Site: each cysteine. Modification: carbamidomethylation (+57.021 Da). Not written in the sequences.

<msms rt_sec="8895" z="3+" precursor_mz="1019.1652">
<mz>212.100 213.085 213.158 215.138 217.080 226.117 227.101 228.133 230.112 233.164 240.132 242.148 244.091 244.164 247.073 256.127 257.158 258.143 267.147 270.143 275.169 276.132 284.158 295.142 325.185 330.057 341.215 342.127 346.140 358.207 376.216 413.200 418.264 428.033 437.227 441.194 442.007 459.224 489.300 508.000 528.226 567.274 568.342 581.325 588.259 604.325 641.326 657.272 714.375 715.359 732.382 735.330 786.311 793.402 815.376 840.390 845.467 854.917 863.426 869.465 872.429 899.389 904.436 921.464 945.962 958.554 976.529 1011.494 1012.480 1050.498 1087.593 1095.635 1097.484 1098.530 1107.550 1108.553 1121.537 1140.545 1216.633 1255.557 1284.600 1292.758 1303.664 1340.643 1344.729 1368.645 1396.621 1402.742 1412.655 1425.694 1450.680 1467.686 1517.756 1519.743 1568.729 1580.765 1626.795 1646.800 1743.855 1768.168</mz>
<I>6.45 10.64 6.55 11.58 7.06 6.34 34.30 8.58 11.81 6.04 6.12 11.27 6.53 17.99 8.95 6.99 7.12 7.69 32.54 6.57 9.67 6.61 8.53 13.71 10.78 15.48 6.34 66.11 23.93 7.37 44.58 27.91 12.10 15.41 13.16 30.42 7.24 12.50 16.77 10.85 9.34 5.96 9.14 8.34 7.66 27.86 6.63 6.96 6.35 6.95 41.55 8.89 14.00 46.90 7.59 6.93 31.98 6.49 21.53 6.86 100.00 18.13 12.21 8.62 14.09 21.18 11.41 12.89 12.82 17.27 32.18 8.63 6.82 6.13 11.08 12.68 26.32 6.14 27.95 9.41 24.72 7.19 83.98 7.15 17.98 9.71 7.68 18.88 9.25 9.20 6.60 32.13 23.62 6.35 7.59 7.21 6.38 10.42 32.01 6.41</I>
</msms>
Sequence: VSSAFQTYLTTVMTLQYAEQPDYSALK, 90%
Mods: none; Molecular formula: C138H211N31O45S; Calculated mass: 3054.4896 Da; Mass error: -5.2 ppm; Bonds covered: 10 of 26; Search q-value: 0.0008; Order not shown by the fragments: V1-T10, T11-M13, T14-L15, P21-D22, S24-K27
Fragment annotation: 256.13 (b(3)-H2O) | 418.26 (y(4)) | 581.33 (y(5)) | 793.40 (y(7)) | 904.44 (y(8)-NH3) | 921.46 (y(8)) | 1050.50 (y(9)) | 1098.53 (b(10)) | 1121.54 (y(10)) | 1284.60 (y(11)) | 1412.66 (y(12)) | 1626.80 (y(14))
Apparently also in the isolation window: DMVILPEMVGSMVGVYNGK/2 at m/z 1020.00, with 247.07 (b(2)) | 346.14 (b(3)) | 459.22 (b(4)) | 1467.69 (y(14)) | 1580.77 (y(15))

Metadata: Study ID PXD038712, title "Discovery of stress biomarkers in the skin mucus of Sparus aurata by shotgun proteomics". Organism: Sparus aurata. Sample conditions: material: skin mucus; treatment: hypoxia. Digestion was done with trypsin. Acquisition was done on Q Exactive.